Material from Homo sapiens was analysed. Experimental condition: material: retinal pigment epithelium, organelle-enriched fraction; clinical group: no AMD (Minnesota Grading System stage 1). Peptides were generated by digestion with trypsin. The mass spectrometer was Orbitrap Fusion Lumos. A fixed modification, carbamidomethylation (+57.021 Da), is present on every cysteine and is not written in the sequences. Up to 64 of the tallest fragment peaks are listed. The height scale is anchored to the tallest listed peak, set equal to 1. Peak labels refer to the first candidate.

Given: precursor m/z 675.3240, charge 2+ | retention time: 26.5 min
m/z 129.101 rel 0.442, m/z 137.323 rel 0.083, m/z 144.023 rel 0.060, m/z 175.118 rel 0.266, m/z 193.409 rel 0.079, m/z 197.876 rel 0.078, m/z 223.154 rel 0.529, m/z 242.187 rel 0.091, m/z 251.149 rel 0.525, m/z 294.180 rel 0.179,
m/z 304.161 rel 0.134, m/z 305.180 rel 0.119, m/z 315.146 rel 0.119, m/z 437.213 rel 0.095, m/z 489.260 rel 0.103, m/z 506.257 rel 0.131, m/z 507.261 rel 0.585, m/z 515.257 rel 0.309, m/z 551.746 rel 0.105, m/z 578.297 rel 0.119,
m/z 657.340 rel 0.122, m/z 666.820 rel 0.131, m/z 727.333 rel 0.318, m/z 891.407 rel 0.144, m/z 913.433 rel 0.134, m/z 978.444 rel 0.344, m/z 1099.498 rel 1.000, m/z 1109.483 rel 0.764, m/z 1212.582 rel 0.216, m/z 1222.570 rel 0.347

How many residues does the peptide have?
Peptide length = 12 residues.

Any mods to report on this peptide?
No, nothing to report.

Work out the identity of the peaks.
175.118 -> y1, 304.161 -> y2, 515.257 -> y4, 727.333 -> y6, 913.433 -> y8, 1099.498 -> y10, 1212.582 -> y11, 251.149 -> b2, 437.213 -> b4, 223.154 -> a2

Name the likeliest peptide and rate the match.
HLGESVPDNPER (prob. 0.99)

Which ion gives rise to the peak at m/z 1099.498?
m/z 1099.498 is identified as y10, representing the last 10 residues (GESVPDNPER), charge 1+.

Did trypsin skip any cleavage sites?
No, none.

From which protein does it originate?
Butyrophilin subfamily 2 member A1 (BTN2A1, Q7KYR7), residues 357 to 368.